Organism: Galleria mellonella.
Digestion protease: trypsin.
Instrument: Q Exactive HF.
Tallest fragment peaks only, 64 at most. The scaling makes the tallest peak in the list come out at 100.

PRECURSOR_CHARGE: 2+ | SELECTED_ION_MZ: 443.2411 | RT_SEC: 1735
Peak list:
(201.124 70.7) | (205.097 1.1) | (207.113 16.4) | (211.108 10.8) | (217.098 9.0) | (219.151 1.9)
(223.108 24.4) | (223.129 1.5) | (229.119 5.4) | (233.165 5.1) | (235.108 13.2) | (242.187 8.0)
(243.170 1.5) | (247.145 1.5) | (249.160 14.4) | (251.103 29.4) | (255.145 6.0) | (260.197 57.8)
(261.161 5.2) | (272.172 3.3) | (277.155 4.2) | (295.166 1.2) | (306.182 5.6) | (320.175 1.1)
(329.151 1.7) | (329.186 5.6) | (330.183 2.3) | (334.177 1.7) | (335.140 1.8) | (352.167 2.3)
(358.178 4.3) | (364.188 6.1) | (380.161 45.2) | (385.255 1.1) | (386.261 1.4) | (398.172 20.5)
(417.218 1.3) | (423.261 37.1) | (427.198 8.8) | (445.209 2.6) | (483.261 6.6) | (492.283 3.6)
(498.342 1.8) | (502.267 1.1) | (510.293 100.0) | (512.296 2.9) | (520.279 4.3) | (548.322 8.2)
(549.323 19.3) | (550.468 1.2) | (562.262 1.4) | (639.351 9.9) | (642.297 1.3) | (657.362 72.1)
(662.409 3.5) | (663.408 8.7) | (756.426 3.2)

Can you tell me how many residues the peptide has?
The peptide has 7 residues.

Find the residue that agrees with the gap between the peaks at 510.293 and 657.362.
The difference is 147.069, which corresponds to phenylalanine (F), residue mass 147.068.

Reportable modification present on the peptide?
Negative.

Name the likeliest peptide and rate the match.
EVFSYLK (99%)

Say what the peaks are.
201.124 = a2, 207.113 = internal FS-28, 211.108 = b2-18, 217.098 = internal FS-18, 219.151 = internal VF-28, 223.108 = internal SY-28, 229.119 = b2, 235.108 = internal FS, 242.187 = y2-18, 243.170 = y2-17, 247.145 = internal VF, 249.160 = internal YL-28, 251.103 = internal SY, 260.197 = y2, 277.155 = internal YL, 329.186 = y5^2, 334.177 = internal VFS, 358.178 = b3-18, 364.188 = internal SYL, 380.161 = internal FSY-18, 398.172 = internal FSY, 423.261 = y3, 445.209 = b4-18, 492.283 = y4-18, 510.293 = y4, 639.351 = y5-18, 657.362 = y5, 756.426 = y6

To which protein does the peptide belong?
Alaserpin isoform X2 (LOC113511617, A0A6J1WJX6), residues 91 to 97 (shared; other genes: 1).

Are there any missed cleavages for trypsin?
None were missed.

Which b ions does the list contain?
b2.

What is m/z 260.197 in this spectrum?
The signal at m/z 260.197 is annotated y2: the last 2 residues (LK), charge 1+.